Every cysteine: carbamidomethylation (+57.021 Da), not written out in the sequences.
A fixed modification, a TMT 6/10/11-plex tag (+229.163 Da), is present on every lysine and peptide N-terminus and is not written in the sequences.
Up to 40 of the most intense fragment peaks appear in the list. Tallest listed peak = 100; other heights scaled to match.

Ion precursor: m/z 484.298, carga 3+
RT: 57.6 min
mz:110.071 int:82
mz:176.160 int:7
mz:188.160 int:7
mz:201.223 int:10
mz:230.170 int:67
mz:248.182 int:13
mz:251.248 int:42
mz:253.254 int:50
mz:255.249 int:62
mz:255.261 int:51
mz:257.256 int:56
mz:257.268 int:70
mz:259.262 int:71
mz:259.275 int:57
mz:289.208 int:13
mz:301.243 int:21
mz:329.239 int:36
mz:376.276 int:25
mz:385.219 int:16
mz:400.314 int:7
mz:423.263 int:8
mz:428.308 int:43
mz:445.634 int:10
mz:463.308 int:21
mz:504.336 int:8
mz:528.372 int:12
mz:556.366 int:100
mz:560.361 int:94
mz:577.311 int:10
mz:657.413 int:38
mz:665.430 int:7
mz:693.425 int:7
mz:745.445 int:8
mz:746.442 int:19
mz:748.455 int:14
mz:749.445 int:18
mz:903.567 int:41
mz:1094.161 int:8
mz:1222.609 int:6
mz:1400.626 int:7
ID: VVQHTPPSK - 99%
Mods: only the fixed ones; Molecular formula: C60[13C]8H113N15[15N]2O17; Share of listed intensity explained: 45%; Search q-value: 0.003; Precursor neutral mass: 1449.872 Da; Order not fixed by the main ion series: none
Annotated peaks: b(3) 556.366; y(3) 560.361; imm H 110.071; whole tag 230.170; b(2) 428.308; y(4) 657.413; b(1) 329.239; y(1) 376.276; y(2) 463.308; a(1) 301.243; a(3) 528.372; b(4) 693.425; a(2) 400.314; a(4) 665.430

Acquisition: Sample organism: Mytilus galloprovincialis. Sample conditions: material: oocytes; multiplexed conditions: seawater control, DMSO 1.5 M, ethylene glycol 1.5 M, each cryoprotectant with flash freezing or monitored slow freezing; fraction: 6. Cleavage enzyme: trypsin. The instrument was LTQ Orbitrap Elite.